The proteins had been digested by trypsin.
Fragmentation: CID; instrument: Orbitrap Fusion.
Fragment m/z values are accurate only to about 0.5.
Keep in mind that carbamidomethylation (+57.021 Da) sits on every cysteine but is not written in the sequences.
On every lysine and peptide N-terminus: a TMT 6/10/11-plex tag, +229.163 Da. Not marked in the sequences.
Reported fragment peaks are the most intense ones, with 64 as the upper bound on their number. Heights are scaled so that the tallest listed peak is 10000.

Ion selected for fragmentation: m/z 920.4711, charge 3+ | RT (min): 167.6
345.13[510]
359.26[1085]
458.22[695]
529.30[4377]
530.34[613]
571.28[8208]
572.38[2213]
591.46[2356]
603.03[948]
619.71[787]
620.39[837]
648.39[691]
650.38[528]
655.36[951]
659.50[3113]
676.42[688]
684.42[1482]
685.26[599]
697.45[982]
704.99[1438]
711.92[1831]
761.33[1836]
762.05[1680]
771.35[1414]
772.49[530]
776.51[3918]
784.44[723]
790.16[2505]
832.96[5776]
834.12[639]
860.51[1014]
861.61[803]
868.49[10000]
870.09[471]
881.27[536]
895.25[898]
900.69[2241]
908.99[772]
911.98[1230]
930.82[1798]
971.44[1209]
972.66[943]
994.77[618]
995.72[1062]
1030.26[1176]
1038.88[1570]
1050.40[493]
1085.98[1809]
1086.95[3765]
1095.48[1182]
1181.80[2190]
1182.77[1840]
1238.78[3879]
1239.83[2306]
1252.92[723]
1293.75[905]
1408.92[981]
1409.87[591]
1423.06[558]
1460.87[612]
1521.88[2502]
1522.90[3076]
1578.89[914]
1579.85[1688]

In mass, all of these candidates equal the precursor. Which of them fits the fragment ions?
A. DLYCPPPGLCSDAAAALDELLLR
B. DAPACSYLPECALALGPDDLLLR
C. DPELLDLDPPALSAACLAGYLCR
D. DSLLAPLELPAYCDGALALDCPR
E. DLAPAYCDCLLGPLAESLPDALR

E, which is DLAPAYCDCLLGPLAESLPDALR.

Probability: 99%
Assignments:
ion	m/z
b1	345.13
y3	359.26
b2	458.22
b3	529.30
b3 13C	530.34
y5	571.28
y5 13C	572.38
y11^2	591.46
b9^2	648.39
y13^2	676.42
y6	684.42
y6 13C	685.26
b5	697.45
b10^2	704.99
b11^2	761.33
y7	771.35
y7 13C	772.49
b12^2	790.16
b6	860.51
b14^2	895.25
y8	900.69
b15^2	930.82
y9	971.44
b17^2	1038.88
b18^2	1095.48
y11	1181.80
y11 13C	1182.77
y12	1238.78
y12 13C	1239.83
b10	1408.92
b10 13C	1409.87
b11	1521.88
b12	1578.89